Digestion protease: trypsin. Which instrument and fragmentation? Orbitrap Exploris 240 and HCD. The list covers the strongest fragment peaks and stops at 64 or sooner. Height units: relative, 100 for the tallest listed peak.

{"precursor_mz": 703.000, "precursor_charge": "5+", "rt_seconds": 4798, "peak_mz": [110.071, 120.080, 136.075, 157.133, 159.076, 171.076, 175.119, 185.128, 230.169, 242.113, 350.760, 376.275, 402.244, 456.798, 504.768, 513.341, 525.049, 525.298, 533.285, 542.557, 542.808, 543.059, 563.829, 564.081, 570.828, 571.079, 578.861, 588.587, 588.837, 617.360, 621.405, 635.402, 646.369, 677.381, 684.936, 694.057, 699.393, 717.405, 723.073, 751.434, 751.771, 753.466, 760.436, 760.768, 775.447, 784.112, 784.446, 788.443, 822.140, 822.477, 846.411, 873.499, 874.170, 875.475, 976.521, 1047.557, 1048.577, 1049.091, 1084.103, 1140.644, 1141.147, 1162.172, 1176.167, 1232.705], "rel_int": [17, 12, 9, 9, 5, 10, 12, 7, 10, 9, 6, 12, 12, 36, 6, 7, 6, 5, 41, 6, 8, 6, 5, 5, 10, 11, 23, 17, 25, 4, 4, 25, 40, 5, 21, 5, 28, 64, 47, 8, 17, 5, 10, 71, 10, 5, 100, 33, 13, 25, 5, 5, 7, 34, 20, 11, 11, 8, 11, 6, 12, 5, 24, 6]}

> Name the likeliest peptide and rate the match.
#1 [TMT6plex]-LK[TMT6plex]PDIMIVHGDRFDALALATSAALMNIR, confident

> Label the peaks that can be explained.
110.07 imm(H); 120.08 imm(F); 157.13 internal-AL-CO; 159.08 internal-SA; 175.12 y1; 185.13 internal-AL; 230.17 tag ion; 350.76 b2(2+); 402.24 y3; 456.80 b4(2+); 513.34 b5(2+); 533.29 y4; 578.86 b6(2+); 635.40 b7(2+); 646.37 y5; 684.94 b8(2+); 699.39 b14(3+); 717.41 y6; 723.07 b15(3+); 753.47 b9(2+); 760.77 b16(3+); 784.45 b17(3+); 788.44 y7; 822.14 b18(3+); 822.48 b18(3+) iso1; 875.48 y8; 976.52 y9; 1047.56 y10; 1084.10 b15(2+); 1140.64 b16(2+); 1141.15 b16(2+) iso1; 1176.17 b17(2+); 1232.71 b18(2+)

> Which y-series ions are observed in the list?
y1, y3, y4, y5, y6, y7, y8, y9 and y10.

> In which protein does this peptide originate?
Bifunctional UDP-N-acetylglucosamine 2-epimerase/N-acetylmannosamine kinase (Gne, Q91WG8), residues 102 to 129.

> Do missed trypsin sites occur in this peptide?
Missed sites: 1, after R12.